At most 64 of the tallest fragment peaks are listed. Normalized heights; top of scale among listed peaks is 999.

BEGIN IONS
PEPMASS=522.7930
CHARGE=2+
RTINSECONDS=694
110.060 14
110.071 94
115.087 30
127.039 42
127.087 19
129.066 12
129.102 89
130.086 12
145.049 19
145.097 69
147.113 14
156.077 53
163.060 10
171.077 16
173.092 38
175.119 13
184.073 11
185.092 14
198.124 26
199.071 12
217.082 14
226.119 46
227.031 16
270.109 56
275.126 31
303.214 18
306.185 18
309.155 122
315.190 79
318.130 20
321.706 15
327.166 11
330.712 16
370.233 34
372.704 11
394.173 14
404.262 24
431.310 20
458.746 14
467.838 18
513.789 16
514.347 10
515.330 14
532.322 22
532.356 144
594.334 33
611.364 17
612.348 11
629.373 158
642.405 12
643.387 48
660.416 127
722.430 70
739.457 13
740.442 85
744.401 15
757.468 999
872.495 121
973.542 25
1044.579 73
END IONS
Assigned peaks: y1-H2O 129.102; y1-NH3 130.086; a2 145.097; y1 147.113; b2 173.092; internal-PQ-CO 198.124; internal-TD-H2O 199.071; internal-TD 217.082; internal-PQ 226.119; b3-H2O 270.109; y2 303.214; internal-PQT-H2O 309.155; y5-H2O²⁺ 321.706; internal-PQT 327.166; y5²⁺ 330.712; y6-H2O²⁺ 370.233; y3 431.310; precursor-H2O²⁺ 513.789; y4-H2O 514.347; y4-NH3 515.330; y4 532.356; internal-PQTKR 611.364; y5-H2O 642.405; y5-NH3 643.387; y5 660.416; y6-H2O 739.457; y6-NH3 740.442; y6 757.468; y7 872.495; y8 973.542; precursor 1044.579
Top hit: ATDPQTKRK
Assignment confidence: 99%
Alternatives: none
PTMs: none
Calculated monoisotopic mass: 1043.5724 Da
Explained intensity: 72%
Backbone bonds with an ion: 8 of 8
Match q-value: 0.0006
Species: Homo sapiens
Observed mass: 1043.571 Da
Order not fixed by the main ion series: none

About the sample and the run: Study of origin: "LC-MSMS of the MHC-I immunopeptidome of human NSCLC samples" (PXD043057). The origin of the sample is Homo sapiens. Digestion protocol: none (no protease). For these measurements the instrument was orbitrap.